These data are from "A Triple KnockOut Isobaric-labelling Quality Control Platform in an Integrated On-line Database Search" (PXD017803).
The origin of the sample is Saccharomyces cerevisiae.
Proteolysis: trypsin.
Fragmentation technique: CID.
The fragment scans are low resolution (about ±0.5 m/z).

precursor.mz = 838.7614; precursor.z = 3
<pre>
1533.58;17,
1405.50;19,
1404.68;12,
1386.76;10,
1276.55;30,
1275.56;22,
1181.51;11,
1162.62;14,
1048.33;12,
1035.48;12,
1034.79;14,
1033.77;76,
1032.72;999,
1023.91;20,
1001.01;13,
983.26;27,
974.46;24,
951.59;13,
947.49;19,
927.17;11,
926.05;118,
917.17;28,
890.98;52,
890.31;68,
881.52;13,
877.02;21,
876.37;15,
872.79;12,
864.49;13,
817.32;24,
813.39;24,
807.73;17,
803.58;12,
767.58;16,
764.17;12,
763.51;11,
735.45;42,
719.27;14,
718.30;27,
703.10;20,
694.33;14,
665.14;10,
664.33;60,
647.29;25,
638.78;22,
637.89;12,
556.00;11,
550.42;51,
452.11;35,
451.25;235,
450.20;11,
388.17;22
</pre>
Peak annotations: 451.25 y1 | 452.11 y1 M+1 | 550.42 y2 | 638.78 b8^2 | 647.29 y3-NH3 | 664.33 y3 | 665.14 y3 M+1 | 718.30 y4-NH3 | 719.27 y4-NH3 M+1 | 735.45 y4 | 890.31 b12^2 | 926.05 b13^2 | 1032.72 b15^2 | 1275.56 b8
Suggested sequence: [iTRAQ8plex]-PWDDETNLEEM[Oxidation]VANVK[iTRAQ8plex]
Est. probability: 99%
Other candidates: none in contention
Calculated monoisotopic mass: 2513.2569 Da
Explained intensity: 71%
Cleavages seen: 5 of 15
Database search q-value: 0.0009
Source protein: Elongation factor 1-beta (EFB1, P32471)
Position in protein: 129-144
Taxon: Saccharomyces cerevisiae